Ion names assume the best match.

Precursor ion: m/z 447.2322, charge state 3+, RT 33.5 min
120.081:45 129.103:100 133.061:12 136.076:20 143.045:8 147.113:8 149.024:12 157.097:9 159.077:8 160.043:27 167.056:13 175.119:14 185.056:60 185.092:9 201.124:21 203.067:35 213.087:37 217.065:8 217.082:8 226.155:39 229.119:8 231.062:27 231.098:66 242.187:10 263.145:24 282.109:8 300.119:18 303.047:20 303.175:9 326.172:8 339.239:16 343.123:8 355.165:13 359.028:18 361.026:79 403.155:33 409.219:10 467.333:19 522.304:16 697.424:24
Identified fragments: 231.098 (y2); 697.424 (y6); 231.062 (b2); 213.087 (y2-H2O); 203.067 (a2); 282.109 (DSP-H2O internal); 300.119 (DSP internal); 326.172 (PDL internal); 339.239 (LPK internal); 467.333 (PKLK internal)
Best hit: DDSPDLPKLKPD
Match probability: 50%
Observed mass: 1338.675 Da

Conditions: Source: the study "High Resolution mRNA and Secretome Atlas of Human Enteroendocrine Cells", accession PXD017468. The sample was obtained from Homo sapiens. Recorded for this sample: material: organoid conditioned medium; treatment: forskolin; dose: 10 µM; time: 24 h secretion after 5 days differentiation; extract: 10 kDa filtrate, endogenous peptides. enzyme=trypsin. Acquisition: HCD on Q Exactive HF.